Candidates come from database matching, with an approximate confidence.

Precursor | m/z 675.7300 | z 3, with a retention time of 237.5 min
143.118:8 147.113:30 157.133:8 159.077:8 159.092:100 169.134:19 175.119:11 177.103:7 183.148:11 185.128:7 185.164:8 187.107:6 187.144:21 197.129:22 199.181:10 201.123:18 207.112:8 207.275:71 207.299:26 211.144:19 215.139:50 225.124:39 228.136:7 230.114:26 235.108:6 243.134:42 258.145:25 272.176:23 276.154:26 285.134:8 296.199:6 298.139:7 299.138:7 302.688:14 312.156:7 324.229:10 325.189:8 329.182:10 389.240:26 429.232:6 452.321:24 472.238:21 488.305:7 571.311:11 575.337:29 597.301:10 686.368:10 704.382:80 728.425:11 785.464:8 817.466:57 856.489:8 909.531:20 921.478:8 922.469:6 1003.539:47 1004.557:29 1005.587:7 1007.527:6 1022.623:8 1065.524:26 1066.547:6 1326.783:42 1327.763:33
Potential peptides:
#1 [Acetyl]-LSTQVKPLIWIESVIEK - near certain
Formula: C95H157N21O27
Theoretical neutral mass: 2024.1558 Da
Share of listed intensity explained: 62%
Backbone bonds with an ion: 13 of 16
Source protein: AP-1 complex subunit mu-2 (AP1M2, Q9Y6Q5)
Protein positions: 269-285
Taxon: Homo sapiens
Neutral mass: 2024.168 Da
Order not fixed by the main ion series: L1-S2, T3-Q4, P7-L8
Annotation:
- 147.113: y1
- 159.092: Imm-W
- 183.148: int. PL-CO
- 187.107: int. SV
- 211.144: int. PL
- 215.139: a2
- 225.124: b2-H2O
- 228.136: int. QV
- 230.114: int. TQ
- 243.134: b2
- 258.145: y2-H2O
- 276.154: y2
- 324.229: int. PLI
- 329.182: int. TQV
- 389.240: y3
- 429.232: int. IESV
- 452.321: int. KPLI
- 472.238: b4
- 488.305: y4
- 571.311: b5
- 575.337: y5
- 686.368: y6-H2O
- 704.382: y6
- 817.466: y7
- 909.531: b8
- 1003.539: y8
- 1005.587: b9-NH3
- 1022.623: b9
- 1326.783: y11

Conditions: Organism: Homo sapiens. The sample: strain: OVISE; material: cultured cells; genotype: ARID1A mutant with tet-inducible wild-type ARID1A; treatment: doxycycline (ARID1A induction); dose: 1 µg/ml; time: 96 h; medium: RPMI 1640 with 10% fetal calf serum. Proteins were subjected to digestion with trypsin. Precursors were fragmented using HCD.